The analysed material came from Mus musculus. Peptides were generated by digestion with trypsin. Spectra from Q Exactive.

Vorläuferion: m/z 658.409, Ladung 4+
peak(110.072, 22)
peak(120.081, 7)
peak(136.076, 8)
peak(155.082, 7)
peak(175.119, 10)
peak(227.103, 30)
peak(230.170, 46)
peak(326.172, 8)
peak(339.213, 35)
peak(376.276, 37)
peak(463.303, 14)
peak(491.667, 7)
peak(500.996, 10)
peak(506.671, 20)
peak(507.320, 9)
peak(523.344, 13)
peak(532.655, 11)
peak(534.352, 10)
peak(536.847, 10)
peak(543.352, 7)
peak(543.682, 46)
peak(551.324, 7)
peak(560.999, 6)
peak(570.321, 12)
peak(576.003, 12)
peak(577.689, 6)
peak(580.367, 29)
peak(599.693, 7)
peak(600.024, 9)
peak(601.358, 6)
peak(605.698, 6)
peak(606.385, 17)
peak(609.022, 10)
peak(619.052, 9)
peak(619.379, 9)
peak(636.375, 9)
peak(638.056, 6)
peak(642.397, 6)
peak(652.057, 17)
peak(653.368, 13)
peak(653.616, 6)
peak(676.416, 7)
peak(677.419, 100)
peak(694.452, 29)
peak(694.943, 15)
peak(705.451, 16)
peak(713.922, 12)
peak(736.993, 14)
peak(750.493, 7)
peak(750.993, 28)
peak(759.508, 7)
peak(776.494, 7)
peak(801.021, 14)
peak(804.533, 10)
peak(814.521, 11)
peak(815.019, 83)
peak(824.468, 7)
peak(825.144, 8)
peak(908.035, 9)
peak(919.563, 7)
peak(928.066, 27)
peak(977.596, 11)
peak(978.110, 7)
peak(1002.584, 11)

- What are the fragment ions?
  y1 +K(+229.16) (376.276); y2 +F (523.344); y3 +G (580.367); y4 +P (677.419); y4^2 (339.213); y5 +V (776.494); y7 +PE (1002.584); b6^2 (694.452); b6^3 (463.303); b7^2 +L (750.993); b7^3 (500.996); b8^2 +Q (815.019); b8^3 (543.682); b10^2 +PE (928.066); b10^3 (619.052); b11^2 +V (977.596); int(PG) (155.082); int(PE) (227.103); int(PEV) (326.172); imm F (120.081); cleaved tag (230.170)

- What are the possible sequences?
  * (+229.16)-K(+229.16)K(+229.16)VETNLQPEVPGFK(+229.16) - near certain, 99%